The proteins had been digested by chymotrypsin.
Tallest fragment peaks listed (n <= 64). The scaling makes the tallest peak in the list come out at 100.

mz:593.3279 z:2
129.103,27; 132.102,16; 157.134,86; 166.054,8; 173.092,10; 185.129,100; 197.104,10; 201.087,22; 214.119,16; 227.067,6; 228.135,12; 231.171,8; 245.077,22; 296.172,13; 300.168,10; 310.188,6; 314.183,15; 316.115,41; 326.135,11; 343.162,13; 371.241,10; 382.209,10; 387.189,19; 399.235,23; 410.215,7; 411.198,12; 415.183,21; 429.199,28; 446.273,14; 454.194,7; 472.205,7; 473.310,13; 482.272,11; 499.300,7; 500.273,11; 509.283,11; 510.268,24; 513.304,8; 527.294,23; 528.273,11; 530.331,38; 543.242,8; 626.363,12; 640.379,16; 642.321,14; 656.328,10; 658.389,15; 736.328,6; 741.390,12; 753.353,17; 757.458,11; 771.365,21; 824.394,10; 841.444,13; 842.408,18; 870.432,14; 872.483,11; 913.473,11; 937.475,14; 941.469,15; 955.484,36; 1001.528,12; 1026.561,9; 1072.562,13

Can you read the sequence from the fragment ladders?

From precursor m/z 593.3279 and charge 2+, the neutral mass comes to 1184.641 Da.

Stepping through the y ions from the C-terminus, beginning from water plus a proton (19.018):
y1 132.102: +113.084 = L/I
y2 231.171: +99.069 = V
y4 473.310: +242.139 = maybe E + L/I, or K + N; order not shown
y5 530.331: +57.021 = G
y6 658.389: +128.058 = Q
y7 757.458: +99.069 = V
y8 872.483: +115.025 = D
y9 1001.528: +129.045 = E
y10 1072.562: +71.034 = A
MH+ exceeds the last y ion by 113.09, corresponding to L/I

b ladder, starting at 1.007 for a proton, read from the N-terminus:
b2 185.129: +184.122 = maybe A + L/I; order not shown
b4 429.199: +244.070 = maybe D + E, or M(+15.99) + P; order not shown
b5 528.273: +99.074 = V
b6 656.328: +128.055 = Q
b8 841.444: +185.116 = maybe G + K; order not shown
b9 955.484: +114.040 = N
Last b ion to whole peptide (MH+, less water): 212.15 = maybe L/I + V; order not shown

Between the cleavages of b 841.444 and y 473.310, by the precursor mass: 128.10 = K

Spectrum assigned to IAEDVQGKNVL (calc. 1184.640 Da). Note that the steps do not separate L from I.

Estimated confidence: 99%
Labelled peaks: 132.102 y1; 157.134 a2; 173.092 internal AE-28; 185.129 b2; 201.087 internal AE; 214.119 internal NV; 227.067 internal ED-18; 228.135 internal VQ; 231.171 y2; 245.077 internal ED; 300.168 internal GKN; 314.183 internal QGK; 316.115 internal AED; 343.162 internal DVQ; 399.235 internal GKNV; 415.183 internal AEDV; 429.199 b4; 472.205 internal EDVQ; 473.310 y4; 500.273 a5; 513.304 y5-17; 528.273 b5; 530.331 y5; 656.328 b6; 658.389 y6; 757.458 y7; 841.444 b8; 872.483 y8; 937.475 b9-18; 955.484 b9; 1001.528 y9; 1072.562 y10